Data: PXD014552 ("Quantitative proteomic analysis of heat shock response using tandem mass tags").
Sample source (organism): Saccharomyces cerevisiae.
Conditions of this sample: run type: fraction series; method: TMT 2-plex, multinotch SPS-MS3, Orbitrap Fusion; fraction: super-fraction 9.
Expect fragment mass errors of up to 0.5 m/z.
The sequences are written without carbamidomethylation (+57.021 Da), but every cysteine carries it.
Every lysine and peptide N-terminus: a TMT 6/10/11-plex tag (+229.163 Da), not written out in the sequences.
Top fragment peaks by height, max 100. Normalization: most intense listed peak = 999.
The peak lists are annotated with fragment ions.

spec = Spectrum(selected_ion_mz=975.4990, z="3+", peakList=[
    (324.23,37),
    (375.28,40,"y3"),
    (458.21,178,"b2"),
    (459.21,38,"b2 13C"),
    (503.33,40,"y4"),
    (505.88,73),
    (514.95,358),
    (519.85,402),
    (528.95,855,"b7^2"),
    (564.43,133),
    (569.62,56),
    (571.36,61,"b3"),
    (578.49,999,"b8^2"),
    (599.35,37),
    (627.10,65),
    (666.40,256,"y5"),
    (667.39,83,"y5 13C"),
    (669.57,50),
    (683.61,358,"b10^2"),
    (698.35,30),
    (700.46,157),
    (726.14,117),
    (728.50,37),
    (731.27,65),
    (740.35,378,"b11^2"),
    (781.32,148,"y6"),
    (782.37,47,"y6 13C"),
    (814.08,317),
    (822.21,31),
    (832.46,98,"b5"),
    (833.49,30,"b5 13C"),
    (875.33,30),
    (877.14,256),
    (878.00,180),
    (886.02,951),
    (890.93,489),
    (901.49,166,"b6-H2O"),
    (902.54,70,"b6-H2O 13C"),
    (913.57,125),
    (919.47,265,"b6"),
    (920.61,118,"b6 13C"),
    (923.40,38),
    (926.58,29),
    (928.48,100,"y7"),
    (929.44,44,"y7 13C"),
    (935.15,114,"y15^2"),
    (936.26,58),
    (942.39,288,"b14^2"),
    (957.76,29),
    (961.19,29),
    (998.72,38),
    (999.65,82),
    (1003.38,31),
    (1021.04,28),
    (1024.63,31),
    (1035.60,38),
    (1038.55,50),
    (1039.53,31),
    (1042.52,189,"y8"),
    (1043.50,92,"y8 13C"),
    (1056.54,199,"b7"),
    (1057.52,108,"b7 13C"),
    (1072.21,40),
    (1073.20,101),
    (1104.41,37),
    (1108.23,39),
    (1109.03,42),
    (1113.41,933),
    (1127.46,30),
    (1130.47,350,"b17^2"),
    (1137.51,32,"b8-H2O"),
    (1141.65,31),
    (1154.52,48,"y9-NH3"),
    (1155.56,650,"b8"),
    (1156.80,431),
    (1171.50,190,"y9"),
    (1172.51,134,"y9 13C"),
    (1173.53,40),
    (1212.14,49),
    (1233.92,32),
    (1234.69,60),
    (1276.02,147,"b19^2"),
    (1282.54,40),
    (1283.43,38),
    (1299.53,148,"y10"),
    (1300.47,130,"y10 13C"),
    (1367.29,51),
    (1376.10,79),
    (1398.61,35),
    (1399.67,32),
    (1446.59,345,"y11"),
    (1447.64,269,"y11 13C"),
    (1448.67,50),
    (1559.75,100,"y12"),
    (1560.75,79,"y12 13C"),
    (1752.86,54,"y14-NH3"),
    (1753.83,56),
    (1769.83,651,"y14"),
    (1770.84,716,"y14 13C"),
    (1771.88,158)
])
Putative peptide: IDICTSHVPLIFQENFDYQSLR [0.99]
Mods: only the fixed ones | Formula: C129[13C]4H203N32[15N]O39S | Theoretical neutral mass: 2923.4741 Da | Error: +0.4 ppm | Share of listed intensity explained: 58% | Bonds covered: 16 of 21 | Measured neutral mass: 2923.475 Da